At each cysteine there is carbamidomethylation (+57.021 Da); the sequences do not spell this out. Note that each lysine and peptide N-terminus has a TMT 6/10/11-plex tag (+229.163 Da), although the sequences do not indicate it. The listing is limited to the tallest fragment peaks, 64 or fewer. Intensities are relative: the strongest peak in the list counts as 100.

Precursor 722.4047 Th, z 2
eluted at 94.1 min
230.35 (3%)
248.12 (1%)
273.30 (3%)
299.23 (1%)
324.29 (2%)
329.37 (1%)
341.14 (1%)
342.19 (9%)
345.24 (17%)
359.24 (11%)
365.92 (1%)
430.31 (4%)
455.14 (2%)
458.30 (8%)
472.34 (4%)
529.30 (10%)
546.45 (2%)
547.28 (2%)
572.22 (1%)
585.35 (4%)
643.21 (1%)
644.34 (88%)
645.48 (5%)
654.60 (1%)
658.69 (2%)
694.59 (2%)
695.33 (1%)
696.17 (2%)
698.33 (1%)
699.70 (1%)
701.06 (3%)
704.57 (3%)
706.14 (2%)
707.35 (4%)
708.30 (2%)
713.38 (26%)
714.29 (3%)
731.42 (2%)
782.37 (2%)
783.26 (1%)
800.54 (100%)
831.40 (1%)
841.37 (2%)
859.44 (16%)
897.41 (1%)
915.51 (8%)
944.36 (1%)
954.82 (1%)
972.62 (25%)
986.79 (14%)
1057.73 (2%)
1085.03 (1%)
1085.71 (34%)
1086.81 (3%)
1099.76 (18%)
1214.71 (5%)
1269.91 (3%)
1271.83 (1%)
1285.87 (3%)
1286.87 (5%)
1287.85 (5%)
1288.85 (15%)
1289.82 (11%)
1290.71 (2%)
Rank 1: DLADSQLLPSR (99%)
Modifications: only the fixed ones | Monoisotopic mass: 1442.7932 Da | Share of listed intensity explained: 72% | Organism: Paratrimastix pyriformis | Observed mass: 1442.795 Da | Order not fixed by the main ion series: P9-S10
Peak identities: 359.24 (y3); 472.34 (y4); 585.35 (y5); 800.54 (y7); 915.51 (y8); 1099.76 (y10); 345.24 (b1); 458.30 (b2); 529.30 (b3); 644.34 (b4); 731.42 (b5); 859.44 (b6); 972.62 (b7); 1085.71 (b8); 1269.91 (b10); 342.19 (y3-17); 782.37 (y7-18); 841.37 (b6-18); 430.31 (a2); 645.48 (b4 isotope); 783.26 (y7-18 isotope); 1086.81 (b8 isotope)

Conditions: The material is from Paratrimastix pyriformis. Sample details: material: cells; tmt channels: differential centrifugation subcellular fractions (LOPIT). Proteolytic enzyme: trypsin. Fragmentation by CID; spectra measured on Orbitrap Fusion. Fragments were measured at unit resolution, so match them within 0.5 m/z.